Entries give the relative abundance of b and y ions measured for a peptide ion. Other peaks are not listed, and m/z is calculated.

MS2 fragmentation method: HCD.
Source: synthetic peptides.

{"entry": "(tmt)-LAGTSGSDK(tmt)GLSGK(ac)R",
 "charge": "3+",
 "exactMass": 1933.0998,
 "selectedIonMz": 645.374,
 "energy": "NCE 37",
 "msms": [[175.119, 40, "y_1"], [343.254, 39, "b_1"], [402.246, 4, "y_3"], [414.291, 16, "b_2"], [471.313, 6, "b_3"], [489.278, 11, "y_4"], [508.824, 100, "y_7 2+"], [572.361, 9, "b_4"], [609.854, 4, "y_9 2+"], [638.369, 21, "b_9 2+"], [659.383, 16, "y_6"], [666.880, 11, "b_10 2+"], [681.881, 8, "y_11 2+"], [723.422, 18, "b_11 2+"], [760.915, 30, "y_13 2+"], [766.938, 13, "b_12 2+"], [795.449, 11, "b_13 2+"], [796.434, 55, "y_14 2+"], [880.501, 39, "b_14 2+"], [918.473, 34, "b_8"], [1016.641, 5, "y_7"]]}

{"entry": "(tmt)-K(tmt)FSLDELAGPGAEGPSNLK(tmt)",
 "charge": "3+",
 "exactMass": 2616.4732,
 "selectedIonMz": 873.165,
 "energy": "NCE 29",
 "msms": [[294.218, 2, "b_1 2+"], [367.752, 2, "b_2 2+"], [376.276, 47, "y_1"], [394.247, 10, "y_5 2+"], [411.268, 5, "b_3 2+"], [422.758, 8, "y_6 2+"], [467.810, 4, "b_4 2+"], [487.279, 2, "y_7 2+"], [489.360, 25, "y_2"], [522.798, 2, "y_8 2+"], [525.323, 73, "b_5 2+"], [587.428, 8, "b_1"], [589.845, 88, "b_6 2+"], [599.835, 52, "y_10 2+"], [603.403, 17, "y_3"], [628.346, 31, "y_11 2+"], [646.387, 76, "b_7 2+"], [663.864, 4, "y_12 2+"], [681.905, 77, "b_8 2+"], [690.435, 12, "y_4"], [710.416, 76, "b_9 2+"], [734.497, 5, "b_2"], [758.942, 4, "b_10 2+"], [787.488, 77, "y_5"], [821.529, 3, "b_3"], [822.972, 24, "b_12 2+"], [844.509, 100, "y_6"], [887.493, 25, "b_13 2+"], [916.004, 9, "b_14 2+"], [934.613, 6, "b_4"], [973.552, 45, "y_7"], [1044.589, 14, "y_8"], [1049.640, 27, "b_5"], [1065.068, 2, "b_17 2+"], [1101.610, 16, "y_9"], [1121.610, 1, "b_18 2+"], [1178.682, 29, "b_6"], [1198.663, 31, "y_10"], [1255.684, 32, "y_11"], [1291.766, 29, "b_7"], [1326.721, 16, "y_12"], [1362.803, 41, "b_8"], [1419.825, 35, "b_9"], [1439.806, 2, "y_13"], [1568.848, 3, "y_14"], [1573.899, 3, "b_11"], [1644.936, 3, "b_12"], [1773.979, 3, "b_13"], [1831.000, 2, "b_14"]]}

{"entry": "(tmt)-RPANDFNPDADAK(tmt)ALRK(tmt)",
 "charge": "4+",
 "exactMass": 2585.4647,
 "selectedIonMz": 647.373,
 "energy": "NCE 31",
 "msms": [[334.706, 2, "b_4 2+"], [376.276, 14, "y_1"], [382.269, 27, "y_6 3+"], [386.271, 9, "b_1"], [392.219, 100, "b_5 2+"], [444.291, 20, "y_8 3+"], [465.753, 11, "b_6 2+"], [514.984, 23, "y_10 3+"], [522.775, 41, "b_7 2+"], [552.998, 9, "y_11 3+"], [571.301, 2, "b_8 2+"], [572.900, 45, "y_6 2+"], [602.021, 11, "y_12 3+"], [624.332, 2, "b_13 3+"], [628.815, 23, "b_9 2+"], [630.414, 2, "y_7 2+"], [640.363, 5, "y_13 3+"], [648.011, 70, "b_14 3+"], [665.932, 27, "y_8 2+"], [721.847, 23, "b_11 2+"], [723.446, 5, "y_9 2+"], [734.407, 9, "y_16 3+"], [737.739, 7, "b_16 3+"], [771.972, 50, "y_10 2+"], [783.431, 7, "b_5"], [828.994, 9, "y_11 2+"], [902.528, 23, "y_12 2+"], [1044.542, 5, "b_7"], [1256.622, 2, "b_9"]]}

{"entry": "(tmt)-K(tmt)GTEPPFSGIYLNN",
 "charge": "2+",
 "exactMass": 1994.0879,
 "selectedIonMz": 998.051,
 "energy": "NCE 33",
 "msms": [[133.061, 3, "y_1"], [247.104, 18, "y_2"], [360.188, 6, "y_3"], [523.251, 5, "y_4"], [587.428, 8, "b_1"], [608.361, 16, "b_7 2+"], [644.450, 2, "b_2"], [651.877, 17, "b_8 2+"], [680.387, 100, "b_9 2+"], [736.929, 100, "b_10 2+"], [745.497, 6, "b_3"], [818.461, 64, "b_11 2+"], [874.540, 50, "b_4"], [875.003, 15, "b_12 2+"], [932.024, 8, "b_13 2+"], [971.593, 4, "b_5"], [1121.563, 7, "y_10"], [1215.714, 5, "b_7"], [1302.746, 3, "b_8"], [1359.767, 6, "b_9"], [1472.851, 7, "b_10"], [1635.915, 2, "b_11"]]}

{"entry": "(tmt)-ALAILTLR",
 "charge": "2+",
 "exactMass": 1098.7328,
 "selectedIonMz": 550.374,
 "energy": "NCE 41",
 "msms": [[175.119, 82, "y_1"], [288.203, 8, "y_2"], [301.207, 39, "b_1"], [389.251, 6, "y_3"], [414.291, 35, "b_2"], [485.328, 97, "b_3"], [502.335, 8, "y_4"], [598.413, 100, "b_4"], [615.419, 8, "y_5"], [686.456, 18, "y_6"], [711.497, 45, "b_5"], [799.540, 23, "y_7"], [812.544, 20, "b_6"]]}

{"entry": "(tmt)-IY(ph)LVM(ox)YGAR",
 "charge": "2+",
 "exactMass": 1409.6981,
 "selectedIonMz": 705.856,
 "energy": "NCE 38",
 "msms": [[175.119, 100, "y_1"], [246.156, 15, "y_2"], [303.178, 41, "y_3"], [343.254, 61, "b_1"], [466.241, 48, "y_4"], [586.284, 43, "b_2"], [613.276, 4, "y_5"], [699.368, 74, "b_3"], [798.436, 95, "b_4"], [825.429, 3, "y_7"], [945.472, 18, "b_5"], [1068.458, 4, "y_8"], [1165.557, 4, "b_7"]]}

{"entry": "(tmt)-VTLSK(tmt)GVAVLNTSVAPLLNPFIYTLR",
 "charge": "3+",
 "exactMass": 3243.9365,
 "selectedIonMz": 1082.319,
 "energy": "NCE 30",
 "msms": [[175.119, 4, "y_1"], [329.239, 6, "b_1"], [552.314, 7, "y_4"], [572.379, 8, "b_7 2+"], [607.897, 17, "b_8 2+"], [657.431, 31, "b_9 2+"], [665.398, 3, "y_5"], [673.895, 15, "y_11 2+"], [709.414, 5, "y_12 2+"], [713.974, 27, "b_10 2+"], [770.995, 19, "b_11 2+"], [821.519, 27, "b_12 2+"], [865.035, 41, "b_13 2+"], [909.519, 13, "y_7"], [914.569, 44, "b_14 2+"], [950.088, 100, "b_15 2+"], [1023.562, 15, "y_8"], [1055.156, 9, "b_17 2+"], [1111.698, 6, "b_18 2+"], [1136.646, 8, "y_9"], [1168.719, 10, "b_19 2+"], [1313.856, 4, "b_9"], [1346.783, 77, "y_11"], [1417.820, 26, "y_12"], [1458.860, 4, "y_25 2+"], [1516.889, 5, "y_13"], [1603.921, 7, "y_14"], [1819.011, 4, "y_16"]]}